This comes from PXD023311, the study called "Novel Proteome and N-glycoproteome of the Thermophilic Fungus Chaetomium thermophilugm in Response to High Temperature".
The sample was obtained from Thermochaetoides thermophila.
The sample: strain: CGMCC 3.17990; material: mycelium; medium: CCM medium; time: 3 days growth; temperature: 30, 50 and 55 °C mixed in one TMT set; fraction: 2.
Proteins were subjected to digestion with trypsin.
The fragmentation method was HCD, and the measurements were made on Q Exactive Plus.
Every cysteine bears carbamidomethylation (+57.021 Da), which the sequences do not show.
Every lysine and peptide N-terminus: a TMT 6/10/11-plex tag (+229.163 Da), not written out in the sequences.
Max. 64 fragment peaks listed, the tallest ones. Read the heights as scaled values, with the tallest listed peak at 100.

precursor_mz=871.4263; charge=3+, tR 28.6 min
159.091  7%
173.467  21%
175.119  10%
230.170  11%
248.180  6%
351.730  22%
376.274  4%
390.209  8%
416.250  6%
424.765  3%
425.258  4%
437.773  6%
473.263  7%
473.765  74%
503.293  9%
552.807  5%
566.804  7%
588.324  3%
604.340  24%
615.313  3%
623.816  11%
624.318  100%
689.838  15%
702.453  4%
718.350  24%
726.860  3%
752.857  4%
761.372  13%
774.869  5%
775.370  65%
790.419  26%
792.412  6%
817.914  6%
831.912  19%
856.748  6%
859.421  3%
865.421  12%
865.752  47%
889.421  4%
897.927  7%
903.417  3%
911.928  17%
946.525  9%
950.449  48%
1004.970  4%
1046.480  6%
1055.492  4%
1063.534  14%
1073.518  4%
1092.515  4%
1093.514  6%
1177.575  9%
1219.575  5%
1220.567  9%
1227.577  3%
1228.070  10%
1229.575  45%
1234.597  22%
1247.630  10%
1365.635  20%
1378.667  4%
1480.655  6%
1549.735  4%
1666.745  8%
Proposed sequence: KDEDWDMGNICWTLTNR
Posterior probability: 99%
Competing matches: none
PTMs: only the fixed ones
Molecular formula: C107[13C]8H176N28[15N]2O35S2
Calculated mass: 2611.2565 Da
Mass error: +0.2 ppm
Share of listed intensity explained: 77%
Cleavages seen: 14 of 16
From protein: 1,4-alpha-glucan-branching enzyme (CTHT_0006230, G0RYC8)
Protein positions: 461-477
Taxon: Chaetomium thermophilum
Measured neutral mass: 2611.257 Da
What each peak is: immonium W at 159.091, y1 at 175.119, intact tag at 230.170, b2++ at 351.730, y3 at 390.209, b3++ at 416.250, b4++ at 473.765, y4 at 503.293, b5++ at 566.804, y5 at 604.340, b6-H2O++ at 615.313, b6++ at 624.318, b7++ at 689.838, b2 at 702.453, b8++ at 718.350, b9++ at 775.370, y6 at 790.419, b10++ at 831.912, parent-H2O+++ at 865.421, parent-NH3+++ at 865.752, b11-NH3++ at 903.417, b11++ at 911.928, b4 at 946.525, y7 at 950.449, b12++ at 1004.970, b13-H2O++ at 1046.480, b13++ at 1055.492, y8 at 1063.534, y9 at 1177.575, b16++ at 1219.575, y10 at 1234.597, b6 at 1247.630, y11 at 1365.635, b7 at 1378.667, y12 at 1480.655, b9 at 1549.735, y13 at 1666.745